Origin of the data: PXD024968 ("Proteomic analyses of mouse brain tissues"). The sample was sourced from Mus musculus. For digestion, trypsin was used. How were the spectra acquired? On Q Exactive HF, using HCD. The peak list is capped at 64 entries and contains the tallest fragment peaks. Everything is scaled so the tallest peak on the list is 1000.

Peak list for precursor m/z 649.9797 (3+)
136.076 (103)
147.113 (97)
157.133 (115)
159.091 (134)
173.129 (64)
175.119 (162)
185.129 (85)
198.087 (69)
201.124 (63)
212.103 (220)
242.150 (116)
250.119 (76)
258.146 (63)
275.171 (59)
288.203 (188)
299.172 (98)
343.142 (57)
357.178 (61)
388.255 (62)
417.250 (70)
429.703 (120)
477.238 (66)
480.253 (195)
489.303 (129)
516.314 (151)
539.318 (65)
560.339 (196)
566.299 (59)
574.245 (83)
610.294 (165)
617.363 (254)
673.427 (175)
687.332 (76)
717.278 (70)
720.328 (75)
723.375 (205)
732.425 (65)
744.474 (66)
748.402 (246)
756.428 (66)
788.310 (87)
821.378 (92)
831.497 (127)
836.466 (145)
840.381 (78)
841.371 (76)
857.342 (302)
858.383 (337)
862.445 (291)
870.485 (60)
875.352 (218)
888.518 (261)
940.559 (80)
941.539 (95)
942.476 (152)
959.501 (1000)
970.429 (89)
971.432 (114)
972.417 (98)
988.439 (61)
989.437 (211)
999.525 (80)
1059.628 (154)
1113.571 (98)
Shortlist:
1. KDENSINGMPNMTVELR, 0.99
Chemical formula: C79H134N24O29S2
Precursor error: -0.9 ppm
Share of listed intensity explained: 45%
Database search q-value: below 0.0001
Source protein: Glycogen debranching enzyme (Agl, F8VPN4)
Protein positions: 791-807
Stretches of unproven order: K1-S5, N7-G8
Ion assignments:
136.076 (103) n/a
147.113 (97) n/a
157.133 (115) n/a
159.091 (134) n/a
173.129 (64) internal SI-CO
175.119 (162) y_1+
185.129 (85) n/a
198.087 (69) n/a
201.124 (63) internal SI
212.103 (220) internal PN
242.150 (116) n/a
250.119 (76) n/a
258.146 (63) n/a
275.171 (59) n/a
288.203 (188) y_2+
299.172 (98) n/a
343.142 (57) internal MPN
357.178 (61) n/a
388.255 (62) n/a
417.250 (70) y_3+
429.703 (120) b_8++
477.238 (66) n/a
480.253 (195) y_8++
489.303 (129) n/a
516.314 (151) y_4+
539.318 (65) n/a
560.339 (196) n/a
566.299 (59) n/a
574.245 (83) b_5+
610.294 (165) n/a
617.363 (254) y_5+
673.427 (175) n/a
687.332 (76) b_6+
717.278 (70) n/a
720.328 (75) n/a
723.375 (205) n/a
732.425 (65) n/a
744.474 (66) n/a
748.402 (246) y_6+
756.428 (66) n/a
788.310 (87) n/a
821.378 (92) n/a
831.497 (127) n/a
836.466 (145) n/a
840.381 (78) b_8-H2O+
841.371 (76) b_8-NH3+
857.342 (302) n/a
858.383 (337) n/a
862.445 (291) y_7+
870.485 (60) n/a
875.352 (218) n/a
888.518 (261) n/a
940.559 (80) n/a
941.539 (95) n/a
942.476 (152) y_8-NH3+
959.501 (1000) y_8+
970.429 (89) n/a
971.432 (114) b_9-H2O+
972.417 (98) b_9-NH3+
988.439 (61) n/a
989.437 (211) b_9+
999.525 (80) n/a
1059.628 (154) n/a
1113.571 (98) n/a
Probable second peptide in the scan: TEHGYEASIAGSAIATLQK (3+, m/z 649.66): y_1+ 147.11; y_2+ 275.17; y_3+ 388.26; y_4+ 489.30; y_5+ 560.34; y_6+ 673.43; y_8+ 831.50; b_8+ 875.35; y_9+ 888.52; b_9+ 988.44